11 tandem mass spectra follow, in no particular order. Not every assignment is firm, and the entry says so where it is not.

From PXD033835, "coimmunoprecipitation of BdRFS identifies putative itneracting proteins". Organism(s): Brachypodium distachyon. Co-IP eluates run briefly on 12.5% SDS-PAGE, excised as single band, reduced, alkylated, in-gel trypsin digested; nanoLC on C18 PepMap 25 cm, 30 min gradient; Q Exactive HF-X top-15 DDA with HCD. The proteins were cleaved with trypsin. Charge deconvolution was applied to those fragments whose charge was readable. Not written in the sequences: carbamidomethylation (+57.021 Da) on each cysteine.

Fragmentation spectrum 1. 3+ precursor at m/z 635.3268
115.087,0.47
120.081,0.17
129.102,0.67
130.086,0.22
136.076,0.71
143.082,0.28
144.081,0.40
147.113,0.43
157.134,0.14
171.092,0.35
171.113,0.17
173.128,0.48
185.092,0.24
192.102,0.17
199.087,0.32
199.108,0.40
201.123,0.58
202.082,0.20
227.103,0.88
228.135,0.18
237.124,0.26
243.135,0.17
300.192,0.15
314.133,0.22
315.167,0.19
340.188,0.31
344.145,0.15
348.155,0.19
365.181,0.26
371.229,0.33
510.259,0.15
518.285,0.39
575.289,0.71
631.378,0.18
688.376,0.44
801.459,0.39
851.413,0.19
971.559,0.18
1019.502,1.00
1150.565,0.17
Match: ISNLEVDLPAMMAQKDK with an M+1 precursor (90%)
Modifications: none
Theoretical neutral mass: 1901.9591 Da
Protein's organism: Brachypodium distachyon
Peak identities: 129.10 y1-H2O | 130.09 y1-NH3 | 147.11 y1 | 173.13 a2 | 201.12 b2 | 315.17 b3 | 344.15 internal EVD | 510.26 y9++ | 851.41 y7 | 1019.50 y9

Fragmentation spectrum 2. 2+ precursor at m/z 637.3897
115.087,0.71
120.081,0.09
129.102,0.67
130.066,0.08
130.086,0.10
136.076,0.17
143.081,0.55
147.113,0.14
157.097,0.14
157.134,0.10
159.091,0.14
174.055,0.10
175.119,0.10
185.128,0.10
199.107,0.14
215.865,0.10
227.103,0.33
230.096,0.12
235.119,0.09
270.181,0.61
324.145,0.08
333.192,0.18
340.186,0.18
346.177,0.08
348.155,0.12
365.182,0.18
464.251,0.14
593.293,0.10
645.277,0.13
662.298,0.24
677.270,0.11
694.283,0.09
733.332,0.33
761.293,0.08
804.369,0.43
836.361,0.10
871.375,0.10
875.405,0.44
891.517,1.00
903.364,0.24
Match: not identified

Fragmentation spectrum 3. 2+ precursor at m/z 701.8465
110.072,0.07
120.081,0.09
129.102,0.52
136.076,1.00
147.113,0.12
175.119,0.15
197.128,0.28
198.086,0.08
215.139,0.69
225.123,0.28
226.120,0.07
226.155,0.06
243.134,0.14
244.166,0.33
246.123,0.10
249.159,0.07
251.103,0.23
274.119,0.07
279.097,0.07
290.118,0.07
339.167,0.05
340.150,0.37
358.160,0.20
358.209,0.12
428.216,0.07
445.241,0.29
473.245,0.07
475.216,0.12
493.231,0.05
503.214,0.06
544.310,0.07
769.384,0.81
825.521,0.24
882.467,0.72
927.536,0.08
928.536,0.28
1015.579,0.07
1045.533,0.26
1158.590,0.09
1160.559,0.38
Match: ELDYLD(-18.01)GAVSNPK (85%) or other (15%)
Modifications: dehydration on D6
Theoretical neutral mass: 1401.6776 Da
Protein's organism: Brachypodium distachyon
Peak identities: 129.10 y1-H2O | 136.08 immonium Y | 147.11 y1 | 215.14 a2 | 225.12 b2-H2O | 226.16 y2-H2O | 243.13 b2 | 244.17 y2 | 251.10 internal DY-CO | 279.10 internal DY | 339.17 internal LD(-18.01)GA | 340.15 b3-H2O | 358.16 b3 | 358.21 y3 | 428.22 y4-NH3 | 445.24 y4 | 503.21 b4-H2O | 544.31 y5 | 769.38 y8 | 882.47 y9 | 1045.53 y10 | 1160.56 y11

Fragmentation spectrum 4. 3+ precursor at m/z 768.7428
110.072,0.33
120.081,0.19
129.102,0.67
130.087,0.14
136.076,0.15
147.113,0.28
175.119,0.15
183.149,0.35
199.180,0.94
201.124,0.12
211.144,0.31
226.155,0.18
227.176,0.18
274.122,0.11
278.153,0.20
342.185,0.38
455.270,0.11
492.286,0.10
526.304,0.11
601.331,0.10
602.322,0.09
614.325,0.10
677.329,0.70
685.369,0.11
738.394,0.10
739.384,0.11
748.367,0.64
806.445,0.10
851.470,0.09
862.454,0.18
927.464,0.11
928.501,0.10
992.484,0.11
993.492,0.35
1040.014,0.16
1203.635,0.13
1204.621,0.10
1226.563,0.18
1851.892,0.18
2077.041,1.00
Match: LIPKDFLHINDFDKDTIMK with an M+1 precursor (90%)
Modifications: none
Theoretical neutral mass: 2302.2031 Da
Protein's organism: Brachypodium distachyon
Peak identities: 110.07 immonium H | 120.08 immonium F | 129.10 y1-H2O | 130.09 y1-NH3 | 147.11 y1 | 199.18 a2 | 227.18 b2 | 278.15 y2 | 492.29 y4 | 601.33 internal PKDFL | 738.39 internal PKDFLH | 1226.56 y10 | 1851.89 y15 | 2077.04 y17

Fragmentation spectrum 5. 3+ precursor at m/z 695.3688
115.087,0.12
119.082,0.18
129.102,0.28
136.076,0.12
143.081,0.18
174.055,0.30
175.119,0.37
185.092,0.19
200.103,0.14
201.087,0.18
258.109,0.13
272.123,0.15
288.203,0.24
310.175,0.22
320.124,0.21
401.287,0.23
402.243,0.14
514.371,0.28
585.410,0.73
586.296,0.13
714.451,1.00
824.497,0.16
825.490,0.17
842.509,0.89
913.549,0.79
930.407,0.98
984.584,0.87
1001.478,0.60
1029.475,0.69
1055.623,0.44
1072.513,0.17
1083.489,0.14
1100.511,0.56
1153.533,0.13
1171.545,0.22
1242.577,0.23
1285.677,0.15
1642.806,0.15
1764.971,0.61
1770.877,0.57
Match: TW(+31.99)GGRPENVAAAQEALLLR (90%)
Modifications: dioxidation on W2
Theoretical neutral mass: 2083.0811 Da
Protein's organism: Brachypodium distachyon
Peak identities: 115.09 internal AA-CO | 143.08 internal AA | 175.12 y1 | 200.10 internal AQ | 201.09 internal EA | 258.11 internal QE | 288.20 y2 | 320.12 b2 | 401.29 y3 | 514.37 y4 | 585.41 y5 | 714.45 y6 | 824.50 y7-H2O | 825.49 y7-NH3 | 842.51 y7 | 913.55 y8 | 930.41 b8 | 984.58 y9 | 1001.48 a9 | 1029.48 b9 | 1055.62 y10 | 1072.51 a10 | 1083.49 b10-NH3 | 1100.51 b10 | 1153.53 b11-H2O | 1171.55 b11 | 1242.58 b12 | 1764.97 y17

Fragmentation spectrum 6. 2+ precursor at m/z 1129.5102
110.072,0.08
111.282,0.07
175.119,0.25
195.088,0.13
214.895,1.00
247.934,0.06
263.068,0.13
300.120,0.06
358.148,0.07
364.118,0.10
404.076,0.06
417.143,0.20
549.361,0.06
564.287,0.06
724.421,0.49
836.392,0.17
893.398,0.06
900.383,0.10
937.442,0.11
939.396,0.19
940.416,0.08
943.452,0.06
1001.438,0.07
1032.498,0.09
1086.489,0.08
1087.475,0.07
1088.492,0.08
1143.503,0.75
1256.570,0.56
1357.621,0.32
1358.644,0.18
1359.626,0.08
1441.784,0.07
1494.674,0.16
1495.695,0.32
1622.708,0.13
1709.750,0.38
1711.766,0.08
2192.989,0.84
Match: DM(+15.99)TALSGAHTIGFSQCQNFR with an M+1 precursor (99%)
Modifications: oxidation on M2
Theoretical neutral mass: 2256.0052 Da
Protein's organism: Brachypodium distachyon
Peak identities: 110.07 immonium H | 175.12 y1 | 263.07 b2 | 300.12 b3-CH4SO | 364.12 b3 | 417.14 b4-H2O | 564.29 y4 | 900.38 b9 | 939.40 y7 | 1001.44 b10 | 1086.49 y8 | 1143.50 y9 | 1256.57 y10 | 1357.62 y11 | 1494.67 y12 | 1709.75 y15

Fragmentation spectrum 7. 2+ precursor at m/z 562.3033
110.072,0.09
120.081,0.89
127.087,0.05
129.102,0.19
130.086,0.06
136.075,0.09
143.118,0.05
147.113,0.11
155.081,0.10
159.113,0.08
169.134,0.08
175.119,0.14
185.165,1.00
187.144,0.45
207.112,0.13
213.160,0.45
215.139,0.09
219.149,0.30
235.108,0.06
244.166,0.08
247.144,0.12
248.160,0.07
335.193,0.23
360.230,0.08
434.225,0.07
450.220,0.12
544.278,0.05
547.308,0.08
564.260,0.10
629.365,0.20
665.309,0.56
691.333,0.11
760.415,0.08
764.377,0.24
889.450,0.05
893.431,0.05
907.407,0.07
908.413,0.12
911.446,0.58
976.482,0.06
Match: LVFVTNN(+0.98)STK (95%)
Modifications: deamidation on N7
Theoretical neutral mass: 1122.5921 Da
Protein's organism: Brachypodium distachyon
Peak identities: 120.08 immonium F | 129.10 y1-H2O | 130.09 y1-NH3 | 147.11 y1 | 185.17 a2 | 213.16 b2 | 219.15 internal VF-CO | 247.14 internal VF | 248.16 y2 | 335.19 y3 | 360.23 b3 | 450.22 y4 | 564.26 y5 | 665.31 y6 | 764.38 y7 | 893.43 y8-H2O | 911.45 y8

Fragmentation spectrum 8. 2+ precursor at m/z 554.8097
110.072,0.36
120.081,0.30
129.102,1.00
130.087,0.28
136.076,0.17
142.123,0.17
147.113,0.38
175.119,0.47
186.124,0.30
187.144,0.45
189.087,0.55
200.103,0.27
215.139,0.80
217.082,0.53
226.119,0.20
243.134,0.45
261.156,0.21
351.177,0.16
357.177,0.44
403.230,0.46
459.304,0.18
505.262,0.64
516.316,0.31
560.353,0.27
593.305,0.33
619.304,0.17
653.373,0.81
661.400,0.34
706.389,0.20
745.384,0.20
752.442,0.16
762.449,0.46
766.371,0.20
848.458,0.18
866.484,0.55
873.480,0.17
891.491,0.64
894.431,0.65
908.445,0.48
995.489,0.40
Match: LENVHIAANK (99%)
Modifications: none
Theoretical neutral mass: 1107.6037 Da
Protein's organism: Brachypodium distachyon
Cleavage: one end was not made by the enzyme
Peak identities: 110.07 immonium H | 129.10 y1-H2O | 130.09 y1-NH3 | 147.11 y1 | 215.14 a2 | 243.13 b2 | 261.16 y2 | 351.18 internal NVH | 357.18 b3 | 403.23 y4 | 516.32 y5 | 593.31 b5 | 653.37 y6 | 706.39 b6 | 752.44 y7 | 848.46 b8 | 866.48 y8

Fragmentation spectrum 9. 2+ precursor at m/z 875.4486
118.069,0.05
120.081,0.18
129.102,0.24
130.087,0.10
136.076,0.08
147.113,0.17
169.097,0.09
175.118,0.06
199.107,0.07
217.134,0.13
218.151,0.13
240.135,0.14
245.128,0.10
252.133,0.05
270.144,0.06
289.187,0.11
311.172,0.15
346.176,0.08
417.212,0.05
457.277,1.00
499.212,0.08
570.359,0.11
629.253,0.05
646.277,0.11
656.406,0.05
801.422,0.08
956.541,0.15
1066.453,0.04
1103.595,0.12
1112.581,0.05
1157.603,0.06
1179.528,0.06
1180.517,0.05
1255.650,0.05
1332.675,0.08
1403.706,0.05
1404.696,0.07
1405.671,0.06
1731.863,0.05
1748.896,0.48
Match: FPTANDFGSEIIPAAAK with an M+1 precursor (99%)
Modifications: none
Theoretical neutral mass: 1747.8781 Da
Protein's organism: Brachypodium distachyon
Peak identities: 120.08 immonium F | 129.10 y1-H2O | 130.09 y1-NH3 | 147.11 y1 | 169.10 internal PA | 199.11 internal PT | 217.13 a2 | 218.15 y2 | 240.14 internal PAA | 245.13 b2 | 252.13 internal PTA-H2O | 270.14 internal PTA | 289.19 y3 | 311.17 internal PAAA | 346.18 b3 | 417.21 b4 | 457.28 y5 | 499.21 internal PTAND | 570.36 y6 | 629.25 b6-NH3 | 646.28 b6 | 801.42 y16++ | 956.54 y10 | 1066.45 b10 | 1103.60 y11 | 1179.53 b11 | 1332.68 y13 | 1403.71 y14

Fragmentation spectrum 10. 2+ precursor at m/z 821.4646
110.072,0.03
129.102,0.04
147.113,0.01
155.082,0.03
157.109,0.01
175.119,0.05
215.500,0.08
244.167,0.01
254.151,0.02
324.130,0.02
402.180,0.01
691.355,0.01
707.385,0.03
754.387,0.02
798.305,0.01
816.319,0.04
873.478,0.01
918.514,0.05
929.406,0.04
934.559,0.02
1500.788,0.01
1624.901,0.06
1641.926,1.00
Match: RFYLQPLPPAAAAAR (60%) or other (40%)
Peak identities: 157.11 y1-H2O | 175.12 y1 | 691.36 b5-NH3 | 707.39 y8-NH3 | 918.51 b7 | 934.56 y10 | 1641.93 precursor

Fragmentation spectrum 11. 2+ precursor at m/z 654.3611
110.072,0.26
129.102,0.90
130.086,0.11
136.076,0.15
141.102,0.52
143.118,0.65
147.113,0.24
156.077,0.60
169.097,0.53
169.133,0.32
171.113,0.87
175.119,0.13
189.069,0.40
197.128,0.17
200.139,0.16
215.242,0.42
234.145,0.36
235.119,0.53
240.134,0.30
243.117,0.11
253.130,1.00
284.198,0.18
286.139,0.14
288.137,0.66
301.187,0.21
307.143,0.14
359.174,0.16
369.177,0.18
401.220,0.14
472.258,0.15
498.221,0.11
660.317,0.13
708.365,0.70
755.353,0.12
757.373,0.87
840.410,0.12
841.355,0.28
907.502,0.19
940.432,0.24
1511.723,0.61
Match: GMVLAKPGSITPH (99%)
Modifications: none
Theoretical neutral mass: 1306.7067 Da
Protein's organism: Brachypodium distachyon
Cleavage: one end was not made by the enzyme
Peak identities: 110.07 immonium H | 156.08 y1 | 189.07 b2 | 235.12 y2-H2O | 253.13 y2 | 284.20 internal VLA | 288.14 b3 | 401.22 b4 | 472.26 b5 | 708.37 y7 | 907.50 y9